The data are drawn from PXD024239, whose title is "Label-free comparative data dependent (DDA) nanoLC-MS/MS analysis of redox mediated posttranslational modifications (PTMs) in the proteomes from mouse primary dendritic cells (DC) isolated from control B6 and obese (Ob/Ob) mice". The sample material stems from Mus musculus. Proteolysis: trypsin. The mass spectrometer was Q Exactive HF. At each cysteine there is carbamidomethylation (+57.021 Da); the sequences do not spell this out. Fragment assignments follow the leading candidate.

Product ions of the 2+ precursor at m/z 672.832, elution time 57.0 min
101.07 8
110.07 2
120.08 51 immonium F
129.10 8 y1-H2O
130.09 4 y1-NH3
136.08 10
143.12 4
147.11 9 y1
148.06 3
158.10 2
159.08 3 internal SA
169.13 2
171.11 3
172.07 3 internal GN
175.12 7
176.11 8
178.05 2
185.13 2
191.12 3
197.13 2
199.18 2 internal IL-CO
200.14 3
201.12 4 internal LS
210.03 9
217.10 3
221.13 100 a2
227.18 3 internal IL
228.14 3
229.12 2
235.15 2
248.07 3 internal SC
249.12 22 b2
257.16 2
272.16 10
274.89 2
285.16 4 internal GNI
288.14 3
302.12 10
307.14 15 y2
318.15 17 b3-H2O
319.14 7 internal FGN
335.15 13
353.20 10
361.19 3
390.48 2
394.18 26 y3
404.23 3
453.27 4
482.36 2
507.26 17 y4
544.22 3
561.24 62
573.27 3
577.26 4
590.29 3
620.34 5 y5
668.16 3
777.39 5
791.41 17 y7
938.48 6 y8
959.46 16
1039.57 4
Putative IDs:
* TFSAFGNILSCK, 99%
PTMs: only the fixed ones
Chemical formula: C60H93N15O18S
Theoretical neutral mass: 1343.6544 Da
Intensity explained: 57%
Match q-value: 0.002
Observed mass: 1343.649 Da
Peptide ends: one end was not made by the enzyme
Order not fixed by the main ion series: T1-F2, S3-A4, G6-N7